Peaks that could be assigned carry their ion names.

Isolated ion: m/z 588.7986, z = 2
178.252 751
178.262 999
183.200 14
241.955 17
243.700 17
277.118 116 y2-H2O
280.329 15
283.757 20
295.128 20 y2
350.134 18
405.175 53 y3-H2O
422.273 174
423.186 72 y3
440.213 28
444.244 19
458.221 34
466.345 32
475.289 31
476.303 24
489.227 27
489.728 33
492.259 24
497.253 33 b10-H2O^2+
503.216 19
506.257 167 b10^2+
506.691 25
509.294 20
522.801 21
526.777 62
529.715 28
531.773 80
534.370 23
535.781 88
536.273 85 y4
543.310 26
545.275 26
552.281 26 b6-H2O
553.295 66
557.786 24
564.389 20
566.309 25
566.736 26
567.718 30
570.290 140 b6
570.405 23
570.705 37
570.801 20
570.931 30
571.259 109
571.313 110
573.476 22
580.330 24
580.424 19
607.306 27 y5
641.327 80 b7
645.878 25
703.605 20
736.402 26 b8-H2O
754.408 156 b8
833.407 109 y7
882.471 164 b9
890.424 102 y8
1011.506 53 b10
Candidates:
- ASKGPEALQEF [near certain]
Modified residues: none
Elemental formula: C52H81N13O18
Bond coverage: 7 of 10
Protein: Transcriptional regulator QRICH1 (QRICH1, Q2TAL8)
Location: 35-45
Species: Homo sapiens
Observed mass: 1175.583 Da
Stretches of unproven order: A1-K3, P5-E6

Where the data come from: The sample comes from Homo sapiens. Experimental condition: material: brain tumor tissue; clinical group: medulloblastoma; extract: HLA class I immunoprecipitation (W6/32). Note that the peptides were measured with no protease digestion. Spectra from Orbitrap Fusion Lumos, fragmentation method CID.